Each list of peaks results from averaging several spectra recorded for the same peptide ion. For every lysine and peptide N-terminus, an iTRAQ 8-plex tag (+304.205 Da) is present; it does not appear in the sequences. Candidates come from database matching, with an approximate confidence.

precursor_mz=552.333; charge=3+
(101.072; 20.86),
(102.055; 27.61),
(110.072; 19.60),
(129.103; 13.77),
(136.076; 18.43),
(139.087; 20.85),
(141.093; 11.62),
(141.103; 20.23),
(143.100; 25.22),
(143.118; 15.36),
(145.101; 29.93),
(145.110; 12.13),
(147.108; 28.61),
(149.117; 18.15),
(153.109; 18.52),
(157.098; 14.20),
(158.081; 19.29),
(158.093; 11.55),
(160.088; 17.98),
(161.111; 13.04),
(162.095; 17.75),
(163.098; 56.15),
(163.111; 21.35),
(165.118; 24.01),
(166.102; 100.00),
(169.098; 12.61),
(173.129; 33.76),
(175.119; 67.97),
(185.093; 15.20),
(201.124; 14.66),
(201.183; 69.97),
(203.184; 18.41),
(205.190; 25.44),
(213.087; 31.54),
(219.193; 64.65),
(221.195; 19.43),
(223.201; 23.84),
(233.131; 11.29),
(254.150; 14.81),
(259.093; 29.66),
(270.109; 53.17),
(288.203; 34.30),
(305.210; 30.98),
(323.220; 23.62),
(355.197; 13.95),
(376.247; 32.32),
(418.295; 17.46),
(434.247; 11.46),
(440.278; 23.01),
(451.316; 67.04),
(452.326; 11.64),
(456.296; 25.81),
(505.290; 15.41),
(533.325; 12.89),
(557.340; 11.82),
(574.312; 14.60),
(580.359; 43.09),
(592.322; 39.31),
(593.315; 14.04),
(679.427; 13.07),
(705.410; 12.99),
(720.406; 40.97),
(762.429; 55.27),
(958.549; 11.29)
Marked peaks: 451.316 -> y1, 580.359 -> y2, 679.427 -> y3, 376.247 -> b1, 505.290 -> b2, 592.322 -> b3, 705.410 -> b4, 762.429 -> b5, 574.312 -> b3-H2O, 958.549 -> b7-H2O, 102.055 -> imm E, 305.210 -> tag ion, 452.326 -> y1 iso1, 593.315 -> b3 iso1
Matches:
1. AESIGITVEK (confident, 99%)
Elemental formula: C59[13C]14H127N17[15N]2O23 | Bond coverage: 8 of 9 | Order not shown by the fragments: I6-T7

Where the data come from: Source organism: Escherichia coli. Fragmentation mode: HCD.